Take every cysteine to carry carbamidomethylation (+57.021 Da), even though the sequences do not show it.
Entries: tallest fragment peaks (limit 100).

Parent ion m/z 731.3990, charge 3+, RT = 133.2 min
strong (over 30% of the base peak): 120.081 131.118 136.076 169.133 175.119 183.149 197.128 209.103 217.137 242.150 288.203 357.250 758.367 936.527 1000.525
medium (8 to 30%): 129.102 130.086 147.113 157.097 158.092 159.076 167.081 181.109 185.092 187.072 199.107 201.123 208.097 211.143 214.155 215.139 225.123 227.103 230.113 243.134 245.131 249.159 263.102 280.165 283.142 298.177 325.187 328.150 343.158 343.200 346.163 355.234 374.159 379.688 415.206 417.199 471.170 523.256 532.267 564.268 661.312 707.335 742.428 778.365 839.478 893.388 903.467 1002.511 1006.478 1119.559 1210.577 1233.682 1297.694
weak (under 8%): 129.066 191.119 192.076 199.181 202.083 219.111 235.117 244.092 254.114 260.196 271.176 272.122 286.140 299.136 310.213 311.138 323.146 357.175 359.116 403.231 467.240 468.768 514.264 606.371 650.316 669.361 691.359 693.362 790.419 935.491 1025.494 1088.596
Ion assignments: 147.113 y1 +K, 669.361 y5, 903.467 y7 +PH, 1000.525 y8 +P, 1297.694 y11 +PSL, 242.150 b2 +LQ, 355.234 b3 +L, 129.102 y1-H2O, 130.086 y1-NH3, 839.478 y7-CH4SO, 936.527 y8-CH4SO, 225.123 b2-NH3, 214.155 a2, 136.076 imm(Y)
Proposed peptide: LQLENSPLPSLPPHYM(+15.99)LVK, 0.90
Mods: oxidation on M16
Elemental formula: C101H162N24O28S
Monoisotopic mass: 2191.1711 Da
Share of listed intensity explained: 20%
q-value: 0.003
Protein: Probable zinc-binding dehydrogenase (PMI1208, B4ETT8)
Location: 25-43
Protein's organism: Proteus mirabilis
Measured neutral mass: 2191.175 Da
Order not fixed by the main ion series: L1-Q2, E4-L8, P9-L11, P13-H14, Y15-V18

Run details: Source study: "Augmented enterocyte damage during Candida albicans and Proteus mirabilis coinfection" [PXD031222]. Organisms in this study: Candida albicans and Proteus mirabilis HI4320. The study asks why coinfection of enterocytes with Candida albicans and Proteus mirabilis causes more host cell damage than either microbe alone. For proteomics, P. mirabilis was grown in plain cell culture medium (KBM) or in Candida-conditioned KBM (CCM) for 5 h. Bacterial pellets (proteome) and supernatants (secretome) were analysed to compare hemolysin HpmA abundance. Recorded for this sample: strain: HI4320; medium: KBM cell culture medium; treatment: none (unconditioned medium); time: 5 h. Protein digestion was performed with trypsin. Tandem mass spectra were obtained on Q Exactive HF.